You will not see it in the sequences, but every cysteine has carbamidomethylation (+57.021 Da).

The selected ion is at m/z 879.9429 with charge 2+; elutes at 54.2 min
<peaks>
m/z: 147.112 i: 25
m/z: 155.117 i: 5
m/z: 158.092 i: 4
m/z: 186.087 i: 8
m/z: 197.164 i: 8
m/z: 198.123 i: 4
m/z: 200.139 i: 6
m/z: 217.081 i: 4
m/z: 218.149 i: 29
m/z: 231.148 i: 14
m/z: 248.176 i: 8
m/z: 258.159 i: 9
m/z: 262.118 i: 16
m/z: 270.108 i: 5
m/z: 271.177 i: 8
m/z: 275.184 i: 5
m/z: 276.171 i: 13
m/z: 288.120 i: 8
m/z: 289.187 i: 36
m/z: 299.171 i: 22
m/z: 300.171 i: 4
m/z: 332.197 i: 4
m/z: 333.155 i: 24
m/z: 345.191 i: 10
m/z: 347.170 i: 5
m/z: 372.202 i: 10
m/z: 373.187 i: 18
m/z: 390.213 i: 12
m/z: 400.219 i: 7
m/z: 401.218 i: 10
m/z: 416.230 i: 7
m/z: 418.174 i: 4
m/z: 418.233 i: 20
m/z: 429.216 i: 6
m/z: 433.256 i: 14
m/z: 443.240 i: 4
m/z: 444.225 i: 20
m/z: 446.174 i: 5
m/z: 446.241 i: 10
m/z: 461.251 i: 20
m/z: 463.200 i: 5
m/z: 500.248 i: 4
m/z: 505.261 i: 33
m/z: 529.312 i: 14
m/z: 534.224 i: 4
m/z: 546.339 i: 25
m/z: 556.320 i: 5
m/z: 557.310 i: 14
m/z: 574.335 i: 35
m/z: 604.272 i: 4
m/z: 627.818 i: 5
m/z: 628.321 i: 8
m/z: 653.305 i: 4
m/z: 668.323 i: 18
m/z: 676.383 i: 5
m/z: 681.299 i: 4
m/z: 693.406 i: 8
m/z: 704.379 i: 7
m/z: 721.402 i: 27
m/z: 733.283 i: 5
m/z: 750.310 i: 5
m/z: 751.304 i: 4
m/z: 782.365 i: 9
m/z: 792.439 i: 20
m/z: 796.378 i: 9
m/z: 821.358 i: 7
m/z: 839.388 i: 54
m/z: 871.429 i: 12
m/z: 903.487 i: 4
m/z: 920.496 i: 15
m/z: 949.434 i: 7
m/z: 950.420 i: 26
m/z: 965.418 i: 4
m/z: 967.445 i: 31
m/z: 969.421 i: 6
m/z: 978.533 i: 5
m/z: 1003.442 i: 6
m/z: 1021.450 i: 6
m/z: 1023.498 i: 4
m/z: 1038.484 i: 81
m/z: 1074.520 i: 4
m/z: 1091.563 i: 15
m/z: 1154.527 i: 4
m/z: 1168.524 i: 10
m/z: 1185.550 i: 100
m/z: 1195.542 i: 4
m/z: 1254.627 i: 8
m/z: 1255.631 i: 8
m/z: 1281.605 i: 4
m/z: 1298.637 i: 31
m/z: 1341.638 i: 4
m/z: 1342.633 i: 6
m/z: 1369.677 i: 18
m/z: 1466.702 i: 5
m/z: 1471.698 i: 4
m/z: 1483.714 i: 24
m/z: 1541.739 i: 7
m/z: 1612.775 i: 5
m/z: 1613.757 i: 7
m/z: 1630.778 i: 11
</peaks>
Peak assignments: {"147.112": "y1", "158.092": "NA-28 internal", "186.087": "NA internal", "200.139": "y2-18", "217.081": "SE internal", "218.149": "y2", "248.176": "a2", "258.159": "b2-18", "262.118": "FN internal", "270.108": "SEA-18 internal", "271.177": "y3-18", "276.171": "b2", "288.120": "SEA internal", "289.187": "y3", "299.171": "NAL internal", "332.197": "ALF internal", "333.155": "FNA internal", "347.170": "FAQ internal", "372.202": "b3-18", "373.187": "b3-17", "390.213": "b3", "400.219": "y4-18", "418.233": "y4", "433.256": "a4", "443.240": "b4-18", "444.225": "b4-17", "446.241": "FNAL internal", "461.251": "b4", "505.261": "y5", "546.339": "a5", "556.320": "b5-18", "557.310": "b5-17", "574.335": "b5", "627.818": "b11(2+)", "668.323": "y6", "693.406": "a6", "704.379": "b6-17", "721.402": "b6", "782.365": "y7", "792.439": "b7", "839.388": "y8", "871.429": "precursor-17(2+)", "920.496": "b8", "949.434": "y9-18", "950.420": "y9-17", "967.445": "y9", "1021.450": "y10-17", "1038.484": "y10", "1091.563": "b10", "1168.524": "y11-17", "1185.550": "y11", "1254.627": "b11", "1255.631": "b11 iso1", "1281.605": "y12-17", "1298.637": "y12", "1369.677": "y13", "1466.702": "y14-17", "1483.714": "y14", "1541.739": "b14", "1612.775": "b15", "1613.757": "y15-17", "1630.778": "y15"}
Suggested sequence: KFNALFAQGNYSEAAK
Confidence: 99%
Modifications: none
Molecular formula: C80H119N21O24
Calculated monoisotopic mass: 1757.8737 Da
From protein: Clathrin heavy chain 1 (CLTC, Q00610)
Residues: 367-382
Residues whose order the peaks leave open: none

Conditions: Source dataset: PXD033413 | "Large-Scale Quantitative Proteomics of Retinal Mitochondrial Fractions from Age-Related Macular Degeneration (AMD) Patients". Sample origin: Homo sapiens. Sample details: material: retinal pigment epithelium, organelle-enriched fraction; clinical group: no AMD (Minnesota Grading System stage 1). The proteins underwent trypsin digestion. The instrument in this experiment was Orbitrap Fusion Lumos.